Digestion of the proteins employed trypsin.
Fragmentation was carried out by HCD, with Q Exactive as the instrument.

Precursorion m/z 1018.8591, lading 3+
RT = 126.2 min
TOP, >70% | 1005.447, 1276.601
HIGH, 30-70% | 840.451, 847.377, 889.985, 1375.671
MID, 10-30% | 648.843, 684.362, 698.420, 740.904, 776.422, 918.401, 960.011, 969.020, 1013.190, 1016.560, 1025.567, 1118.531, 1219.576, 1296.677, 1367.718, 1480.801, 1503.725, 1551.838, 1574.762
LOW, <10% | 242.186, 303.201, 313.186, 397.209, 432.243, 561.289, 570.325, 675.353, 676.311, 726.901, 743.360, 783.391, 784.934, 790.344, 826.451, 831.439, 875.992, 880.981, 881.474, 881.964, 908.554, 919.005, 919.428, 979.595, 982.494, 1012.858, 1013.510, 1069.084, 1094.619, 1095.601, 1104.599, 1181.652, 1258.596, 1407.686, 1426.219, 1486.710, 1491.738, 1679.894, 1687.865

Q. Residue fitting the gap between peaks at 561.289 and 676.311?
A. They sit 115.022 apart, and that matches aspartate (D) (residue mass 115.027).

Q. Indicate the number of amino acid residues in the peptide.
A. Residues: 30.

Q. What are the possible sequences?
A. IKEQAKPIADSN[+0.9840]AIAQVGTISAGNDEEVGK
Probability: 0.98

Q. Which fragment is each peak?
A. b2 = 242.186; y3 = 303.201; internal IAQ = 313.186; internal PIAD = 397.209; y4 = 432.243; y5 = 561.289; b5 = 570.325; b12(2+) = 648.843; b13-H2O(2+) = 675.353; y6 = 676.311; b13(2+) = 684.362; b6 = 698.420; b14(2+) = 740.904; y15-H2O(2+) = 743.360; b15(2+) = 776.422; b16-H2O(2+) = 831.439; b16(2+) = 840.451; y8 = 847.377; b17-H2O(2+) = 880.981; b17-NH3(2+) = 881.474; b17(2+) = 889.985; b8 = 908.554; b19-H2O(2+) = 960.011; b19(2+) = 969.020; b9 = 979.595; y10 = 1005.447; precursor-H2O(3+) = 1012.858; precursor-NH3(3+) = 1013.190; b20-H2O(2+) = 1016.560; b20(2+) = 1025.567; b21(2+) = 1069.084; b10 = 1094.619; b22-H2O(2+) = 1095.601; b22(2+) = 1104.599; y11 = 1118.531; b11 = 1181.652; y12 = 1219.576; y13-H2O = 1258.596; y13 = 1276.601; b12 = 1296.677; b13 = 1367.718; y14 = 1375.671; b28(2+) = 1426.219; b14 = 1480.801; y15-NH3 = 1486.710; y15 = 1503.725; b15 = 1551.838; y16 = 1574.762; b16 = 1679.894

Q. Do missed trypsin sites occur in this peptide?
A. The enzyme failed to cut after K2, giving a count of 1.

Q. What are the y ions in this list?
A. y3, y4, y5, y6, y8, y10, y11, y12, y13, y14, y15 and y16.

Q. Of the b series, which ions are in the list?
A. b2, b5, b6, b8, b9, b10, b11, b12, b13, b14, b15, b16, b17, b19, b20, b21, b22 and b28.

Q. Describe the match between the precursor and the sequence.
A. The calculated m/z equals 1018.8578; accordingly, the error equals +1.2 ppm.